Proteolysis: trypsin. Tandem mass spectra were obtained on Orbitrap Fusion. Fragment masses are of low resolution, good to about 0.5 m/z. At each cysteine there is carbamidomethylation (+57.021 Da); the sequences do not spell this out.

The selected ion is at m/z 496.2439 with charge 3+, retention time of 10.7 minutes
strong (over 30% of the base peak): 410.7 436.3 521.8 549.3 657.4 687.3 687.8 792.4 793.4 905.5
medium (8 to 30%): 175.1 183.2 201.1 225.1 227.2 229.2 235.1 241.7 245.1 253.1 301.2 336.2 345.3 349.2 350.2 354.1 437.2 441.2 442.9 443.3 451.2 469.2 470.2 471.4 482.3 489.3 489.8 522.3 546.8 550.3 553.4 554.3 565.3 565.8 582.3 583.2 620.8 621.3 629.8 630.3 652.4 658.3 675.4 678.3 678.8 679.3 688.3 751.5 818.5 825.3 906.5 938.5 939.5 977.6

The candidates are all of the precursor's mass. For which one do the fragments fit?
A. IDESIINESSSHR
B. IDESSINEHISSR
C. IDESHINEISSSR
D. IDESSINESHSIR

Answer: C
The number of matched b and y ions is 6 for A, 7 for B, 14 for C and 6 for D.

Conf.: 99%
Peak assignments: y1 (175.1) | y3 (349.2) | y4 (436.3) | y5 (549.3) | y6 (678.3) | y7 (792.4) | y8 (905.5) | y9++ (521.8) | y10++ (565.3) | y11++ (629.8) | y12++ (687.3) | b2 (229.2) | b5 (582.3) | b8 (938.5) | y2-NH3 (245.1) | a2 (201.1) | y4 iso1 (437.2) | y5 iso1 (550.3) | b5 iso1 (583.2) | y7 iso1 (793.4) | y8 iso1 (906.5) | b8 iso1 (939.5)